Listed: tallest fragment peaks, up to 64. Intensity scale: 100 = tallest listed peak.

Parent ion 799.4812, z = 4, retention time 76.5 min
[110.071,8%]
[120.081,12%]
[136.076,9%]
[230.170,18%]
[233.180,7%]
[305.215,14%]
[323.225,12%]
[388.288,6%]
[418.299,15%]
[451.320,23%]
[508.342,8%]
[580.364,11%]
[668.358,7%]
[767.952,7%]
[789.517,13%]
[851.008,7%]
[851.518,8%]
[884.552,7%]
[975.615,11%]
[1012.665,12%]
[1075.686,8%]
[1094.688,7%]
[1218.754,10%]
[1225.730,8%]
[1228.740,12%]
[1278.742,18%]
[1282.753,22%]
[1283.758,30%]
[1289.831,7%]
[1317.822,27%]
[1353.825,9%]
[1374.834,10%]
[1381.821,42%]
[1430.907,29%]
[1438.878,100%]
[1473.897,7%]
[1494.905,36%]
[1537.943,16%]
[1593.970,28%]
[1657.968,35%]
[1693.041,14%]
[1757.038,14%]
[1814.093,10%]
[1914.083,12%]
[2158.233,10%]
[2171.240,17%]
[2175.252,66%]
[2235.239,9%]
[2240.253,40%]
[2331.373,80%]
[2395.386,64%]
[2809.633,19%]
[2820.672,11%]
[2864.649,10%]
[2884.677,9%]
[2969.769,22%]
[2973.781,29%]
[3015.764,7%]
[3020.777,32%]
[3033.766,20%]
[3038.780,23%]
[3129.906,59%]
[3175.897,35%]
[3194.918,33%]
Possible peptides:
#1 [+304.2071]-M[+15.9949]K[+304.2071]PLMGVIYVPLTDK[+304.2071]EK[+304.2071] 0.98
Mods: a TMTpro tag on the N-terminus, oxidation on M1, a TMTpro tag on K2, a TMTpro tag on K15 and a TMTpro tag on K17
Monoisotopic mass: 3193.8965 Da
Precursor mass error: -0.2 ppm
Bond coverage: 12 of 16
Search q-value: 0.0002
Taxon: Rattus norvegicus
Measured neutral mass: 3193.896 Da
Residues the ladder does not order: M1-K2, P3-L4, P11-L12, T13-D14
Fragment matches: 136.08 = Imm-Y; 305.22 = tag ion; 451.32 = y1; 580.36 = y2; 851.01 = y9++; 884.55 = b2; 1012.67 = y3; 1094.69 = b4; 1218.75 = b6-CH4SO; 1225.73 = b5; 1228.74 = y5; 1282.75 = b6; 1283.76 = b6 iso1; 1317.82 = b7-CH4SO; 1353.83 = a7; 1381.82 = b7; 1430.91 = b8-CH4SO; 1438.88 = y7; 1494.91 = b8; 1537.94 = y8; 1593.97 = b9-CH4SO; 1657.97 = b9; 1693.04 = b10-CH4SO; 1757.04 = b10; 1814.09 = y10; 3194.92 = prec

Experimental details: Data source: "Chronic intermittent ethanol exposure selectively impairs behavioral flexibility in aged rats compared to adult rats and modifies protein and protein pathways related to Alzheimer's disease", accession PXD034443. Source species: Rattus norvegicus. Sample conditions: material: hippocampus; time: young adult (8 weeks old at start); tmt mix: ethanol gavage and water gavage rats; fraction: 22. Digestion protease: trypsin. Recorded on Q Exactive HF.